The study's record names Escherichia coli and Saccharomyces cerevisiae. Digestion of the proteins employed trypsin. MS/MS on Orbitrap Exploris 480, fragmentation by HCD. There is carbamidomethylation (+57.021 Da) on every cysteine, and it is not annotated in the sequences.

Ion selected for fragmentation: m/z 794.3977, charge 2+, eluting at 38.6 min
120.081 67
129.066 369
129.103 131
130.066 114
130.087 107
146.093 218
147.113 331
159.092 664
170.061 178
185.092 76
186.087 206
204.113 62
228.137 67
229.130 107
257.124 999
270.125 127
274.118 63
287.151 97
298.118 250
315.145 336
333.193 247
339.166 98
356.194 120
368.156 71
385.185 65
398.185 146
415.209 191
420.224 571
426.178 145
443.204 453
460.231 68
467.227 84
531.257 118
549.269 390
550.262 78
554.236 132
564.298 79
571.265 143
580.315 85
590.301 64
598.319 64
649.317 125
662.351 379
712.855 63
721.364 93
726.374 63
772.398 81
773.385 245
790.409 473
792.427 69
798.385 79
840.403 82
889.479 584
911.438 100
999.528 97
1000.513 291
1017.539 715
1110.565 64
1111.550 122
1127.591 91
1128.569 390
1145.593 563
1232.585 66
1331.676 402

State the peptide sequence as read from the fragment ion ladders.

In neutral form, the 2+ precursor at m/z 794.3977 has a mass of 1586.781 Da.

y ladder as read from the C-terminus, with water plus a proton (19.018) as the base:
y1 147.113: +128.095 = K
y2 333.193: +186.080 = W
y3 420.224: +87.031 = S
y4 549.269: +129.045 = E
y5 662.351: +113.082 = L/I
y6 790.409: +128.058 = Q
y7 889.479: +99.070 = V
y8 1017.539: +128.060 = Q
y9 1145.593: +128.054 = Q
y10 1331.676: +186.083 = W
From the final y ion to the whole peptide (MH+): 256.11 = maybe Q + Q

We read the b series from the N-terminus, starting from a proton (1.007):
b? 129.066: +128.059 = a mass that would fit Q, or A + G
b? 257.124: +128.058 = Q
b? 443.204: +186.080 = W
b? 571.265: +128.061 = Q
b? 798.385: +227.120 = a mass that would fit A + R, or L/I + N, or Q + V

Result: <128.059>QWQQVQLESWK, incomplete where a mass is shown. Mass does not tell L from I, so L stands for either.

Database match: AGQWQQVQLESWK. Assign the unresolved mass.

The gap of 128.059 is AG, calculated 128.059.
Calculated mass 1586.784 Da; observed 1586.781 Da.

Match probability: 99%
Marked peaks:
* 257.124 = b3
* 1017.539 = y8
* 159.092 = Imm-W
* 889.479 = y7
* 420.224 = y3
* 1145.593 = y9
* 790.409 = y6
* 443.204 = b4
* 1331.676 = y10
* 549.269 = y4
* 1128.569 = y9-NH3
* 662.351 = y5
* 129.066 = b2
* 315.145 = QW internal
* 147.113 = y1
* 1000.513 = y8-NH3
* 333.193 = y2
* 773.385 = y6-NH3
* 186.087 = GQ internal
* 415.209 = a4
* 426.178 = b4-NH3
* 571.265 = b5
* 554.236 = b5-NH3
* 129.103 = y1-H2O
* 356.194 = QQV internal
* 531.257 = y4-H2O
* 130.087 = y1-NH3
* 229.130 = a3
* 999.528 = y8-H2O
* 287.151 = QW-CO internal
* 721.364 = y11-H2O 2+
* 1127.591 = y9-H2O
* 772.398 = y6-H2O
* 798.385 = b7
* 564.298 = y9-H2O 2+
* 274.118 = SW internal